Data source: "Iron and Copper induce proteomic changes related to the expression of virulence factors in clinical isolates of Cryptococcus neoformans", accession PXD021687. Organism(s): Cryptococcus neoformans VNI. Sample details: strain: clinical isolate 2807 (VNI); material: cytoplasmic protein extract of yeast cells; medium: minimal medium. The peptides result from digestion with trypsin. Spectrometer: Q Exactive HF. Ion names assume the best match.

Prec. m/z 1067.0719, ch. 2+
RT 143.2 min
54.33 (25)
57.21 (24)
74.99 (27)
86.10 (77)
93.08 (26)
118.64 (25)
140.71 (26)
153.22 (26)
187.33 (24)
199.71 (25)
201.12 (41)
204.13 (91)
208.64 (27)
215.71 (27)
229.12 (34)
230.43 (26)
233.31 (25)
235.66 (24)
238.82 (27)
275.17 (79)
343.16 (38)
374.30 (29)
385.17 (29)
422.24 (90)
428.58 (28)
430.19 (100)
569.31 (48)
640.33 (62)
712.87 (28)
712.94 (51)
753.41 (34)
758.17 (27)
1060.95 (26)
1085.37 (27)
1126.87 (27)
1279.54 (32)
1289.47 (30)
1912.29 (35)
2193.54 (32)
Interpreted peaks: 204.13 (y2); 275.17 (y3); 422.24 (y4); 569.31 (y5); 229.12 (b2); 343.16 (b3); 430.19 (b4); 640.33 (b6); 753.41 (b7); 201.12 (a2); 86.10 (immonium L/I)
Best candidate: DINSPIILQVSQGGAAFFAGK - 90%
PTMs: none
Chemical formula: C97H153N25O29
Calculated monoisotopic mass: 2132.1266 Da
Mass error: +1.2 ppm
Matched intensity: 47%
Cleavages seen: 9 of 20
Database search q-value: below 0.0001
Species: Cryptococcus neoformans
Observed mass: 2132.129 Da
Residues whose order the peaks leave open: D1-I2, P5-I6, L8-A16, G20-K21